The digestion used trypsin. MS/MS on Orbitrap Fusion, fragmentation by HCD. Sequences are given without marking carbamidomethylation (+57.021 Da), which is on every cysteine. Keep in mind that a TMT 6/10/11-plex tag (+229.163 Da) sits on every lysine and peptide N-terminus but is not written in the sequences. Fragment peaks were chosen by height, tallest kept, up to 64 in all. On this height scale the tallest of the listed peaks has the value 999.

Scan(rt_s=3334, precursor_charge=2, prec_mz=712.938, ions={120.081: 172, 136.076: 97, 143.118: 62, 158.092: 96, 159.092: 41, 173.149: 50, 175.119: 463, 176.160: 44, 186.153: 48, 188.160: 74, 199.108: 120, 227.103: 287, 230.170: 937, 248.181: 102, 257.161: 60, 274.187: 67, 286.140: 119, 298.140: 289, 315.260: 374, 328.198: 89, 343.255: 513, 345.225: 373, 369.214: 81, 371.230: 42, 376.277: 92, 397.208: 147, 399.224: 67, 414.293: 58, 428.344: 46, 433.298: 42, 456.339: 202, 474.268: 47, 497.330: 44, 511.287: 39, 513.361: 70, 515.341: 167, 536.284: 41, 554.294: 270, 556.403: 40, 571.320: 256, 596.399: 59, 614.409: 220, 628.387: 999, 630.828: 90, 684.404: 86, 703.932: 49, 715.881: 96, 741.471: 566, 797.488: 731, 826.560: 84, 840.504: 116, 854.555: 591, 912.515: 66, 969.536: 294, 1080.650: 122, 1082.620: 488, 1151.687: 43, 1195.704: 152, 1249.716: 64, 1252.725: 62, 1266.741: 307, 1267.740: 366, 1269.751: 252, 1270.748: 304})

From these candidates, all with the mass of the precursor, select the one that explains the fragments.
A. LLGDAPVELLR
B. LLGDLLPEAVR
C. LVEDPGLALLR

Option B. b and y ions matched to peaks: 9 for A, 18 for B and 3 for C.

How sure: high, 99%
Ions assigned: y_1 175.119, y_2 274.187, y_3 345.225, y_4 474.268, y_5 571.320, y_6 684.404, y_7 797.488, y_8 912.515, y_9 969.536, y_10 1082.620, b_1 343.255, b_2 456.339, b_3 513.361, b_4 628.387, b_5 741.471, b_6 854.555, b_8 1080.650, b_9 1151.687, y_1-17 158.092, y_2-17 257.161, y_3-17 328.198, y_5-17 554.294, a_1 315.260, a_2 428.344, a_6 826.560, precursor-18(2+) 703.932, internal-PE-28 199.108, internal-PE 227.103, internal-LGD 286.140, internal-PEA 298.140, internal-PEAV 397.208, internal-LGDL 399.224, whole tag 230.170